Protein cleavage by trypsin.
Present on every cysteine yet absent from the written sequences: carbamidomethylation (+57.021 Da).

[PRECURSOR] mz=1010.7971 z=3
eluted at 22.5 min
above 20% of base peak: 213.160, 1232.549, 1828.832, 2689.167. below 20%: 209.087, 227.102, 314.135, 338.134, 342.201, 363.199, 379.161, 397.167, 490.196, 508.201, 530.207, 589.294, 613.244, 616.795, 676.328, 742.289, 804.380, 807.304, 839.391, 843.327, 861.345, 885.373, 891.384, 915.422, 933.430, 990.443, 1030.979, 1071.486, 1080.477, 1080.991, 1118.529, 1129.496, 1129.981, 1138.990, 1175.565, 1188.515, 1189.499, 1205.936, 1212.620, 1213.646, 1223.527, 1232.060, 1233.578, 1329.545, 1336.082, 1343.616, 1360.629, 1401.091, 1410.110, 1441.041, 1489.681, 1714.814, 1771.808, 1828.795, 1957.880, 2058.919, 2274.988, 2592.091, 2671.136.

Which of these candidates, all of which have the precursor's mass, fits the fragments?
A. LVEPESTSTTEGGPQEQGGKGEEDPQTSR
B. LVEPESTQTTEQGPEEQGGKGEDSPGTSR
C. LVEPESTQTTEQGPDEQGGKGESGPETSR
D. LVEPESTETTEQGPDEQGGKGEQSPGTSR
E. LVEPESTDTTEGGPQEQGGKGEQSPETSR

The answer is E. b and y ion matches: 8 for A, 9 for B, 10 for C, 8 for D and 24 for E.

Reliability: high
Marked peaks: 2689.167 = y26, 213.160 = b2, 1828.832 = y18, 990.443 = y9, 2274.988 = y22, 2058.919 = y20, 1957.880 = y19, 227.102 = EP internal, 589.294 = y5, 2592.091 = y25, 676.328 = y6, 1714.814 = y16, 1771.808 = y17, 342.201 = b3, 1489.681 = y14, 1232.060 = y24++, 1401.091 = y27-NH3++, 1360.629 = y13, 804.380 = y7, 530.207 = PESTD internal, 314.135 = PES internal, 1080.477 = y21++, 2671.136 = y26-H2O, 1188.515 = y23++, 915.422 = y8-H2O, 363.199 = y3, 1175.565 = y11, 1223.527 = y24-NH3++, 933.430 = y8, 1336.082 = y26-H2O++, 616.795 = y12++, 1071.486 = y21-H2O++, 1118.529 = y10, 1343.616 = y13-NH3, 1129.496 = y22-NH3++